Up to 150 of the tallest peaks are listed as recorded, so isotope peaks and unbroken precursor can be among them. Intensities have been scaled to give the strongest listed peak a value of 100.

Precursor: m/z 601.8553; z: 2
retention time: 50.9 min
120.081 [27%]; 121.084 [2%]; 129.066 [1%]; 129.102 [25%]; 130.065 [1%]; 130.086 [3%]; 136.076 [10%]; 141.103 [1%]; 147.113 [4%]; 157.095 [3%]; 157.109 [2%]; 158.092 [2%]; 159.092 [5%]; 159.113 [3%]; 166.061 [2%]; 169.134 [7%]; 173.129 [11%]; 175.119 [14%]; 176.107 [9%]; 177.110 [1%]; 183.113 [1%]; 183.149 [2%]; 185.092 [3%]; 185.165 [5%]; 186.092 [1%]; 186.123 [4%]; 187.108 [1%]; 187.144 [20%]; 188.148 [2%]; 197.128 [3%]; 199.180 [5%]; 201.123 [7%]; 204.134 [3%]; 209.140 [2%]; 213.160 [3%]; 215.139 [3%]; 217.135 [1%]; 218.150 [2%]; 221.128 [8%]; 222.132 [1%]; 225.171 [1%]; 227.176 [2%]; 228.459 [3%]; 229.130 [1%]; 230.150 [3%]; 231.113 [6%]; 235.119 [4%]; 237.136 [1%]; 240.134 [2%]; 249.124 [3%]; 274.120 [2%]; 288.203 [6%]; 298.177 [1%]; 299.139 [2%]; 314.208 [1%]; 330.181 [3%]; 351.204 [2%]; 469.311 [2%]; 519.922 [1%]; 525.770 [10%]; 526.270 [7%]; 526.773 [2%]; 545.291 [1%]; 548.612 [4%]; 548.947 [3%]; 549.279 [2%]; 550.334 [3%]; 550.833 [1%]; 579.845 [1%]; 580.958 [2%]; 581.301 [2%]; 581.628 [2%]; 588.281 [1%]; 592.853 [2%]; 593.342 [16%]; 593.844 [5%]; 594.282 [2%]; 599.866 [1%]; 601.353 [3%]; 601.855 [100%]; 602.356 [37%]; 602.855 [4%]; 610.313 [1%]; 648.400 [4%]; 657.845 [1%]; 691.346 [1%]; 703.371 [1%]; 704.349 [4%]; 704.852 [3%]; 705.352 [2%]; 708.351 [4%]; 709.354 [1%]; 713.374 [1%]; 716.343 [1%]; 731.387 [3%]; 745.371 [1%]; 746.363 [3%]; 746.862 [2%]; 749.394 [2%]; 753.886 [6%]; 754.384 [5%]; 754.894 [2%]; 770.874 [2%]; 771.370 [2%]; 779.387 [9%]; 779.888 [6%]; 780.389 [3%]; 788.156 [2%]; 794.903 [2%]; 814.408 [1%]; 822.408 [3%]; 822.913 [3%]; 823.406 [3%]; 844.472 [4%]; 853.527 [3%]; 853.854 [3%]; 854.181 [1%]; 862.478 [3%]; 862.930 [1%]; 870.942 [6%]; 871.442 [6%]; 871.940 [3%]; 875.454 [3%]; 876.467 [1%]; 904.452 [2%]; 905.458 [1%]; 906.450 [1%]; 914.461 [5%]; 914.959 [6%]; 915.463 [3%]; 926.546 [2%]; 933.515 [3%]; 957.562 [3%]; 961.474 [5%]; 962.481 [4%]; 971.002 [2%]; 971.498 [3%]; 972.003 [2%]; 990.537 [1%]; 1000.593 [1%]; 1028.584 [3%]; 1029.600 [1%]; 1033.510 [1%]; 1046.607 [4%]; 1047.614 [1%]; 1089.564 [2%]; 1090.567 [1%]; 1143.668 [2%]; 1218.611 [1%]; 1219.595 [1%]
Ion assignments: 175.119 -> y1, 862.478 -> y8, 933.515 -> y9, 1046.607 -> y10, 731.387 -> b7, 844.472 -> b8, 957.562 -> b9, 1028.584 -> b10, 157.109 -> y1-H2O, 158.092 -> y1-NH3, 229.130 -> y2-NH3, 713.374 -> b7-H2O, 1000.593 -> a10, 592.853 -> precursor-H2O²⁺, 593.342 -> precursor-NH3²⁺, 601.855 -> precursor²⁺, 593.844 -> precursor-NH3²⁺ iso1, 602.356 -> precursor²⁺ iso1, 602.855 -> precursor²⁺ iso2, 1047.614 -> y10 iso1
Match: RLASMATLLAR
Match confidence: probable
Modifications: none | Error: -0.4 ppm | Intensity explained: 32% | Bond coverage: 7 of 10 | Organism: Homo sapiens
Further peaks fit a co-eluting peptide: TIPSWEKGPVNNEFGK (3+), giving 147.113 -> y1, 204.134 -> y2, 215.139 -> b2, 351.204 -> y3, 904.452 -> y8, 961.474 -> y9, 1089.564 -> y10, 1218.611 -> y11

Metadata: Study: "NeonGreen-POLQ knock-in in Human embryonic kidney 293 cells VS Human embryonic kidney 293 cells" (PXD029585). The specimen is from Homo sapiens. Pull-down of endogenously NeonGreen-tagged DNA polymerase theta (Polθ) from nuclear extracts of HEK-293T knock-in cells to identify its binding partners, compared with the same beads incubated in extracts of untagged parental HEK cells. The study addresses how Polθ repairs DNA double-strand breaks in mitosis and interacts with homologous recombination proteins; three independent experiments were analysed. Peptides were generated by digestion with trypsin. Run on Orbitrap Exploris 480, fragmented with HCD.